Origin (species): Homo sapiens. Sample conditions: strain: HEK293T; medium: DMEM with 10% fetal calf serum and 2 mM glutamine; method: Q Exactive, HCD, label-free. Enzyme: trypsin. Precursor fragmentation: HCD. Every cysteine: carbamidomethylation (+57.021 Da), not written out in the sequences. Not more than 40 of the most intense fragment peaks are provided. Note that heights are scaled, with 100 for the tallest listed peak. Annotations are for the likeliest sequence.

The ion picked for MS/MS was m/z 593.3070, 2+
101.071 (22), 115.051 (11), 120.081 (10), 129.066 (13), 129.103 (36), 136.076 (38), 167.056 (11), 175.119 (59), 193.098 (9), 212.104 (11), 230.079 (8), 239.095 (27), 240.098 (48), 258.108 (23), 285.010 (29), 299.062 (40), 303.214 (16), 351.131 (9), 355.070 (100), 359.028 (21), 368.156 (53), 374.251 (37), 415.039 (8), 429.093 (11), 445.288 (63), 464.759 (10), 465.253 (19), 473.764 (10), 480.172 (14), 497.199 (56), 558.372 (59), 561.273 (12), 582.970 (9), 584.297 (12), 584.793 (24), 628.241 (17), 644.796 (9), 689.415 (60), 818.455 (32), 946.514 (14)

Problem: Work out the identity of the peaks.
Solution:
mz,ion
175.119,y1
303.214,y2
374.251,y3
445.288,y4
558.372,y5
689.415,y6
818.455,y7
946.514,y8
473.764,y8^2
240.098,b2
368.156,b3
497.199,b4
628.241,b5
464.759,y8-H2O^2
351.131,b3-NH3
480.172,b4-NH3
212.104,a2
584.297,p-H2O^2
584.793,p-NH3^2
258.108,internal QE
101.071,Q immonium

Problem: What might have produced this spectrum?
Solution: [-17.0265]-QQQEMLAAKR
Confidence in the match: 99%

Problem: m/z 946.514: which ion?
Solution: You are looking at y8 at m/z 946.514, which corresponds to the last 8 residues (QEMLAAKR), charge 1+.

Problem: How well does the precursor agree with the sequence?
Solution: Compared with the calculated m/z (593.3059), the error amounts to +1.9 ppm.

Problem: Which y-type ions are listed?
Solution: y1, y2, y3, y4, y5, y6, y7 and y8.